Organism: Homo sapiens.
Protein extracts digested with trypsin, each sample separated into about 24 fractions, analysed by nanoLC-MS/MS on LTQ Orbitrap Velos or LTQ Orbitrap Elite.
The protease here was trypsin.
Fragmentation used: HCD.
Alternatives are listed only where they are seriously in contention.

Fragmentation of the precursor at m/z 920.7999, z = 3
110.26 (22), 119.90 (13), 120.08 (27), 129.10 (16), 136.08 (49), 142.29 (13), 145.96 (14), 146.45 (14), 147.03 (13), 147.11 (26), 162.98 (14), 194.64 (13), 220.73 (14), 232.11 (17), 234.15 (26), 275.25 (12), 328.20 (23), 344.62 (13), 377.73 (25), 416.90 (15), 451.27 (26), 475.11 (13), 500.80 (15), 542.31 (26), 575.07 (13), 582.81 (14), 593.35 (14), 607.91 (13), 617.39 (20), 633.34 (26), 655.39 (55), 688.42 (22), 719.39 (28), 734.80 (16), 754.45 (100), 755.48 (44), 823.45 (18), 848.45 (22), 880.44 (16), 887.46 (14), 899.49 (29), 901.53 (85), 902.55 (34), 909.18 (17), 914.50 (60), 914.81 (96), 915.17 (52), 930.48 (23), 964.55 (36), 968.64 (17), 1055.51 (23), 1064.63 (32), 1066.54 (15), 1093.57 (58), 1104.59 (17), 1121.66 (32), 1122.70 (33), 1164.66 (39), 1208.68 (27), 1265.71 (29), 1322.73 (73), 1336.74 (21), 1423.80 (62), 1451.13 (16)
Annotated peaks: 147.11 = y1 +K; 234.15 = y2 +S; 688.42 = y6; 1093.57 = y9 +EEF; 582.81 = y10 2+ +A; 633.34 = y11 2+ +T; 542.31 = b5; 655.39 = b6 +I; 328.20 = b6 2+; 754.45 = b7 +V; 377.73 = b7 2+; 901.53 = b8 +F; 451.27 = b8 2+; 719.39 = b13 2+; 129.10 = y1-H2O; 1104.59 = b10-NH3; 914.81 = prec-NH3 3+; 120.08 = imm F; 136.08 = imm Y
Best hit: TGRNIIVFYGSQTGTAEEFANRLSK isolated at M+1
Confidence: 50%
Not ruled out: TGRNIIVFYGSQ[+0.9840]TGTAEEFANRLSK - 35%
Deamidation and a 13C precursor both add about 1 Da.
Protein match: NADPH--cytochrome P450 reductase (POR, P16435)
Location: 76-100
Species: Homo sapiens
Precursor neutral mass: 2759.378 Da (M+1 peak)